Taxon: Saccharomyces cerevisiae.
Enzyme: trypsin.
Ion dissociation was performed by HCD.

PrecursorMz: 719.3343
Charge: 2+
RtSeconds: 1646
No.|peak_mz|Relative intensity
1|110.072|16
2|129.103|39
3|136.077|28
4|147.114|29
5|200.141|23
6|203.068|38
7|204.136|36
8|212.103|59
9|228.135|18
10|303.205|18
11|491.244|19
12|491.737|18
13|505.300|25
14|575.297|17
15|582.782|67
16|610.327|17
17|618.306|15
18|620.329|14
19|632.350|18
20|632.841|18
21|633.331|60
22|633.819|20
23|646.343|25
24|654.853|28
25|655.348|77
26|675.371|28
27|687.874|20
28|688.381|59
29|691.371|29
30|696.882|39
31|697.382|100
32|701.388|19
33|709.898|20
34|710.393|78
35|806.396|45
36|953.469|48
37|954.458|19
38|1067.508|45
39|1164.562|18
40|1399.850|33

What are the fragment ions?
mz,ion
129.103,y1-18
147.114,y1
203.068,b2
204.136,y2
303.205,y3
505.300,y5
582.782,y11^2+
618.306,y12^2+
620.329,y6
691.371,y7
806.396,y8
953.469,y9
1067.508,y10
1164.562,y11

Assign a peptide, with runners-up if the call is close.
SDAPNFDADTTVGK (prob. 99%)

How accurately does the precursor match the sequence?
The m/z calculates to 719.3283, so the error is +8.4 ppm.

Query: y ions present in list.
y1, y2, y3, y5, y6, y7, y8, y9, y10, y11 and y12.